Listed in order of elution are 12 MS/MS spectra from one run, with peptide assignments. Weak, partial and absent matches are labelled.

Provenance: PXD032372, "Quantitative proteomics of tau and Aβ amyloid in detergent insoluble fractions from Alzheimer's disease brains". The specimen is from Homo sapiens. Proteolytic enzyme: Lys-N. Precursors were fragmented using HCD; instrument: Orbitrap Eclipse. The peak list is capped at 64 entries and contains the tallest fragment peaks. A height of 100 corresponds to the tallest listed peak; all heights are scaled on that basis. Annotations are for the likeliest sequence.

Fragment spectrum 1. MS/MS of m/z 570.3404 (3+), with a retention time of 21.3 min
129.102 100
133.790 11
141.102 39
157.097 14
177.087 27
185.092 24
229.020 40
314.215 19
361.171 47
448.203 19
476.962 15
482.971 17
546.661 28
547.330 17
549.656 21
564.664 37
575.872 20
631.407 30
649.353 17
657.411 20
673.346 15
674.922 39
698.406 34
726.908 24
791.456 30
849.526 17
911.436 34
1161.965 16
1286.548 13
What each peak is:
177.087	y2 +SA
361.171	y4 +PS
448.203	y5 +S
673.346	y7 +PK
698.406	y14^2
314.215	b2 +KK(cam)
631.407	b11^2
674.922	b12^2 +S
564.664	p-NH3^3
Proposed sequence: KK(cam)VAVVRTPPKSPSSA, 0.30
Measured neutral mass: 1707.999 Da

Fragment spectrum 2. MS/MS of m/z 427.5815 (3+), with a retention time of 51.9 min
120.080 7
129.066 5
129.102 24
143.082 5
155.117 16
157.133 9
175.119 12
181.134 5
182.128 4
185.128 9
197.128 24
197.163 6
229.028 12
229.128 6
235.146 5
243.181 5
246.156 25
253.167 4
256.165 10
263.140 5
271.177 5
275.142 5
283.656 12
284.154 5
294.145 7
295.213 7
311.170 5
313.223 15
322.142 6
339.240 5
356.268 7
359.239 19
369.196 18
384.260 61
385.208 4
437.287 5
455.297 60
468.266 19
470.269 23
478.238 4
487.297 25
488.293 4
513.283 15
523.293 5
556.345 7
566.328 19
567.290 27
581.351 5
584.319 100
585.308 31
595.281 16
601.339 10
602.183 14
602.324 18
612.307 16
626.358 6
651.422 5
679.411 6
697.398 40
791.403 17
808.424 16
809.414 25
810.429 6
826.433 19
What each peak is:
246.156	y2 +RA
359.239	y3 +L
487.297	y4 +Q
584.319	y5 +N(-nh3)
697.398	y6 +L
826.433	y7 +E
313.223	b3 +KAL
384.260	b4 +A
455.297	b5 +A
229.128	y2-NH3
470.269	y4-NH3
567.290	y5-NH3
808.424	y7-H2O
809.414	y7-NH3
182.128	b2-H2O
295.213	b3-H2O
437.287	b5-H2O
566.328	b6-H2O
679.411	b7-H2O
356.268	a4
143.082	internal AA
157.133	internal AL-CO
185.128	internal AL
256.165	internal ALA
385.208	internal LAAE
Proposed sequence: KALAAELN(-nh3)QLRA, 0.75
Measured neutral mass: 1279.723 Da

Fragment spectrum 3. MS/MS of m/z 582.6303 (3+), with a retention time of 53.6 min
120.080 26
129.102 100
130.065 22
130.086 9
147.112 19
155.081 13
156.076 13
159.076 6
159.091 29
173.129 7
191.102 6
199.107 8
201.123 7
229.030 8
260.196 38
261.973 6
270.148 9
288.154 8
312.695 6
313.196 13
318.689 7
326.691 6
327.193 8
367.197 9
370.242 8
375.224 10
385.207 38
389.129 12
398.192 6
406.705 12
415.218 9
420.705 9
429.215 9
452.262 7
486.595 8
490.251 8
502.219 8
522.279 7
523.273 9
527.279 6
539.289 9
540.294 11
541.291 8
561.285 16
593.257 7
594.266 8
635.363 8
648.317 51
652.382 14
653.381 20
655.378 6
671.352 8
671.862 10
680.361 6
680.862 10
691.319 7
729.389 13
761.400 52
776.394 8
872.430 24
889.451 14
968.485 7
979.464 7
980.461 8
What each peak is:
147.112	y1 +K
260.196	y2 +L
375.224	y3 +D
490.251	y4 +D
561.285	y5 +A
648.317	y6 +S
761.400	y7 +L
889.451	y8 +Q
671.352	b5
429.215	b6^2 +W
129.102	y1-H2O
130.086	y1-NH3
872.430	y8-NH3
420.705	b6-NH3^2
389.129	internal SADD
159.091	immonium W
Proposed sequence: (carb)-KEKNQWQLSADDLK, 0.60; alternatively K(carb)EKNQWQLSADDLK, 0.25; alternatively KEK(carb)NQWQLSADDLK, 0.10
Source protein: 2',3'-cyclic-nucleotide 3'-phosphodiesterase (CNP, P09543) | Measured neutral mass: 1744.869 Da

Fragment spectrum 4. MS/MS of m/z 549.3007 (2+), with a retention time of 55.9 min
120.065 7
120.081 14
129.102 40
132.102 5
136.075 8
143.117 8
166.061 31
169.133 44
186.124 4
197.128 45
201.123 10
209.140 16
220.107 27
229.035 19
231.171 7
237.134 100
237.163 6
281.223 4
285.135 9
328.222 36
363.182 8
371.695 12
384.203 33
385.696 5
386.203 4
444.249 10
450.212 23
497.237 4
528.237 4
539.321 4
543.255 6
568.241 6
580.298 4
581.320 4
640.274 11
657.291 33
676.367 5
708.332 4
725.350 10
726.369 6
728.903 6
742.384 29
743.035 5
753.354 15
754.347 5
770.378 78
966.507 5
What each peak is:
132.102	y1 +L
231.171	y2 +V
328.222	y3 +P
186.124	b2 +KG
543.255	b5 +GQD(cam)
657.291	b6 +N
770.378	b7 +I
385.696	b7^2
966.507	b9 +PV
640.274	b6-NH3
753.354	b7-NH3
742.384	a7
497.237	internal D(cam)NIP
Proposed sequence: KGGQD(cam)NIPVL, 0.60; alternatively K(cam)GGQDNIPVL, 0.05
Measured neutral mass: 1096.587 Da

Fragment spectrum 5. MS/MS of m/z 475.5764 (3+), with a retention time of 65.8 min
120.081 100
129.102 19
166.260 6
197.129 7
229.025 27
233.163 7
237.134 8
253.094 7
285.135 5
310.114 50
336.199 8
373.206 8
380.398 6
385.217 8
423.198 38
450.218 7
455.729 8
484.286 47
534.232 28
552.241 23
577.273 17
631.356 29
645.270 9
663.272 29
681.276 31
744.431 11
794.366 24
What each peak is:
253.094	y2 +N(-nh3)H
310.114	y3 +G
423.198	y4 +L
552.241	y5 +E
681.276	y6 +E
794.366	y7 +L
385.217	b4
484.286	b5 +V
631.356	b6 +F
744.431	b7 +L
534.232	y5-H2O
663.272	y6-H2O
120.081	b3-H2O^2
Proposed sequence: KAGQVFLEELGN(-nh3)H, 0.70
Measured neutral mass: 1423.707 Da

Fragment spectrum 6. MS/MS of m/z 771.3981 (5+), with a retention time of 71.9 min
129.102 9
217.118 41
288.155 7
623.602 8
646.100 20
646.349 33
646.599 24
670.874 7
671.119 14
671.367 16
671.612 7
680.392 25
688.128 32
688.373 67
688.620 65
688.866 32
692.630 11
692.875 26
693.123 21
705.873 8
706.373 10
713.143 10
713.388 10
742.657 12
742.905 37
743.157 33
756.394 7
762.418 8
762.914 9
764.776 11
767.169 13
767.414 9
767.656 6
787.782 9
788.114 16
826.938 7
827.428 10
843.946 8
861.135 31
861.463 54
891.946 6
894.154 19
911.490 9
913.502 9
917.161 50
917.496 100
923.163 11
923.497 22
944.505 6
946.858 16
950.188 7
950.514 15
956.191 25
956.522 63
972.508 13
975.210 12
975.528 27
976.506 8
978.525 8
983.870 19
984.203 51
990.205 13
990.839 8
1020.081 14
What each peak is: none made
Proposed sequence: not identified
Measured neutral mass: 3851.954 Da

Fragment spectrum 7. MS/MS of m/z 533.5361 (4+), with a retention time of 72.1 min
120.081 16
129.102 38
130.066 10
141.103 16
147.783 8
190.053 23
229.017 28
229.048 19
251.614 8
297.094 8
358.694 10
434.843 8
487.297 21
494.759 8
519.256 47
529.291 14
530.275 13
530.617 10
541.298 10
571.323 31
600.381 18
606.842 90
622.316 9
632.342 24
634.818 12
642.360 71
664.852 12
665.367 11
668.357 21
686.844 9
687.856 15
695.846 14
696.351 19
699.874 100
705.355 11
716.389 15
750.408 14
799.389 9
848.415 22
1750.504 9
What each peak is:
487.297	y4
600.381	y5 +L
571.323	y10^2
606.842	y11^2 +A
642.360	y12^2 +A
699.874	y13^2 +D
750.408	y14^2 +T
519.256	b4
632.342	b5 +L
848.415	b7 +TD
251.614	b4-NH3^2
120.081	immonium F
Proposed sequence: KFAD(cam)LTDAAARNAELLRQA, 0.65; alternatively (cam)-KFADLTDAAARNAELLRQA, 0.05
Measured neutral mass: 2130.115 Da

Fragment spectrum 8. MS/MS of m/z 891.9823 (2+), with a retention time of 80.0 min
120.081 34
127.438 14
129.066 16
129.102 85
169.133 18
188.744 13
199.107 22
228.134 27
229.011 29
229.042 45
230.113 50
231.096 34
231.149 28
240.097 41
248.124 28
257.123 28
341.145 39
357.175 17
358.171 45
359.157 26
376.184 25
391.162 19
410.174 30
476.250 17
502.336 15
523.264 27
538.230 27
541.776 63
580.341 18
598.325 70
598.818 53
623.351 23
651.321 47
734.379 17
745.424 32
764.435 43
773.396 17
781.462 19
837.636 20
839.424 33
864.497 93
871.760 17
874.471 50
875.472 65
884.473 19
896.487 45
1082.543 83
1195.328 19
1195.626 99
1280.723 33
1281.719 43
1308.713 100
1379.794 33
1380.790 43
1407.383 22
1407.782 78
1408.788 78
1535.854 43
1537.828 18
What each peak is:
248.124	y2 +QT
376.184	y3 +Q
781.462	b7
896.487	b8 +D
1082.543	b10 +GE
541.776	b10^2
1195.626	b11 +L
598.325	b11^2
1308.713	b12 +L
1407.782	b13 +V
1535.854	b14 +Q
230.113	y2-H2O
231.096	y2-NH3
358.171	y3-H2O
359.157	y3-NH3
764.435	b7-NH3
169.133	a2
1280.723	a12
1379.794	a13
1281.719	a12 iso1
1380.790	a13 iso1
1408.788	b13 iso1
Proposed sequence: PVTRVLDDGELLVQQT, 0.90
Elemental formula: C77H131N21O27 | Matched intensity: 49% | Source protein: Vesicle-fusing ATPase (NSF, P46459) | Measured neutral mass: 1781.950 Da

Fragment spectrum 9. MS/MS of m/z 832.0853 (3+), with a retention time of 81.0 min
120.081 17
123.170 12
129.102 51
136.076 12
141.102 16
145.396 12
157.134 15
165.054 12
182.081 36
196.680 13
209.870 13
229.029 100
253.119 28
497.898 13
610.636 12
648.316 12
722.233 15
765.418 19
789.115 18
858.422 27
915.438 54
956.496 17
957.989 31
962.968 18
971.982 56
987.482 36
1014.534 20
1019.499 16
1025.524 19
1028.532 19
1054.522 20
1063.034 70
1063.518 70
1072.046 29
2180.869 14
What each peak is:
182.081	y1 +Y
253.119	y2 +A
858.422	b8
987.482	b9 +E
915.438	b16^2
971.982	b17^2 +L
1028.532	b18^2 +L
1072.046	b19^2 +S
962.968	b17-H2O^2
1019.499	b18-H2O^2
1063.034	b19-H2O^2
1063.518	b19-NH3^2
136.076	immonium Y
Proposed sequence: KSVTE(cam)QGAELSNEERNLLSVAY, 0.15; alternatively KSVTEQGAE(cam)LSNEERNLLSVAY, 0.15
Measured neutral mass: 2493.234 Da

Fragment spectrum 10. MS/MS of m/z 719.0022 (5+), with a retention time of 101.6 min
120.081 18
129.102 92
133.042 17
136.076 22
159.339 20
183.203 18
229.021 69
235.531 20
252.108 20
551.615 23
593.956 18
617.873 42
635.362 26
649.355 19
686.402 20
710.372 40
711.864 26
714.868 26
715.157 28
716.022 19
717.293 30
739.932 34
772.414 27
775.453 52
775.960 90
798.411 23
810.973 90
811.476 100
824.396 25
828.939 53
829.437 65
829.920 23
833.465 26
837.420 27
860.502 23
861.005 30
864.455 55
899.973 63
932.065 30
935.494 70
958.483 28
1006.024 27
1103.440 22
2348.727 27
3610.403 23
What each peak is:
635.362	y10^2
828.939	y13^2 +NC(cam)I
864.455	y14^2 +A
899.973	y15^2 +A
935.494	y16^2 +A
617.873	b11^2
739.932	b13^2 +PF
775.453	b14^2 +A
810.973	b15^2 +A
860.502	b16^2 +V
120.081	immonium F
133.042	immonium C(cam)
775.960	b14^2 iso1
811.476	b15^2 iso1
829.437	y13^2 iso1
861.005	b16^2 iso1
Proposed sequence: KHVSPLIGRFVPFAAVAAANC(cam)INIPLMRQREL as its M+2 isotope, 0.90
Elemental formula: C162H266N48O40S2 | Matched intensity: 50% | Source protein: Sideroflexin-1 (SFXN1, Q9H9B4) | Measured neutral mass: 3589.975 Da (M+2 peak)

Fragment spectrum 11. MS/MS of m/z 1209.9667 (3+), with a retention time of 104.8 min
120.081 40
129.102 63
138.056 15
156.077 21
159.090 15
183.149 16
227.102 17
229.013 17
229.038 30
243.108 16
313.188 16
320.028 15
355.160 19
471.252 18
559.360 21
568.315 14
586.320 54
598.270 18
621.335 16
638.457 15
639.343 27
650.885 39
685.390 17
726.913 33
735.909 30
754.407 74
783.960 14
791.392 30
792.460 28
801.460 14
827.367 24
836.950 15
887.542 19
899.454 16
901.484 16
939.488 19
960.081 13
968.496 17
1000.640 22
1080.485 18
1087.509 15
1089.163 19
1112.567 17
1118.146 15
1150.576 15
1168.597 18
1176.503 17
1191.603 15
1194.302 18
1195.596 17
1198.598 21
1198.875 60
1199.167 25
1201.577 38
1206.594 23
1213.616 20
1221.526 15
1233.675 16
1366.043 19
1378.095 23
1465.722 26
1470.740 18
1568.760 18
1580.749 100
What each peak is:
586.320	y6
754.407	y8 +PA
939.488	y10 +GQ
1168.597	y12 +TQ
1580.749	y16
1470.740	y29^2
559.360	b5
887.542	b9
650.885	b13^2
801.460	b16^2 +STL
471.252	y5-H2O
568.315	y6-H2O
639.343	y7-H2O
1150.576	y12-H2O
685.390	b14-H2O^2
735.909	b15-H2O^2
792.460	b16-H2O^2
901.484	b18-H2O^2
313.188	internal PSK
355.160	internal QPE
120.081	immonium F
Proposed sequence: KLFGLGASLLTQASTLMSVQPEADTQGQPAPSKGTP as its M+1 isotope, 0.90
Elemental formula: C158H260N42O53S | Matched intensity: 40% | Source protein: Protein bassoon (BSN, Q9UPA5) | Measured neutral mass: 3626.878 Da (M+1 peak)

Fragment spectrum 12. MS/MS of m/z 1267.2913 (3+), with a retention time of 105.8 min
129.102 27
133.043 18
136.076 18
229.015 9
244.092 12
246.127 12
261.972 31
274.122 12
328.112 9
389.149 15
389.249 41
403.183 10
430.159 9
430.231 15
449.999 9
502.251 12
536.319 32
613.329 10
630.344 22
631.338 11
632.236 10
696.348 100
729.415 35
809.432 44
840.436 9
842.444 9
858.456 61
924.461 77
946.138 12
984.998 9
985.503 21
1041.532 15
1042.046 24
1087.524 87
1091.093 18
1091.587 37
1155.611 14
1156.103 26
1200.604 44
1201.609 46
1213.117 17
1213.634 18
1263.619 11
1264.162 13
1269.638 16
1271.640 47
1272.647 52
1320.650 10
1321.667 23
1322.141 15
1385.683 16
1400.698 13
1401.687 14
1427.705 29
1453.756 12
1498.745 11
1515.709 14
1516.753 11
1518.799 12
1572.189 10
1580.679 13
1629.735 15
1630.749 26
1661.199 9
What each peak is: none made
Proposed sequence: no reliable match
Measured neutral mass: 3798.852 Da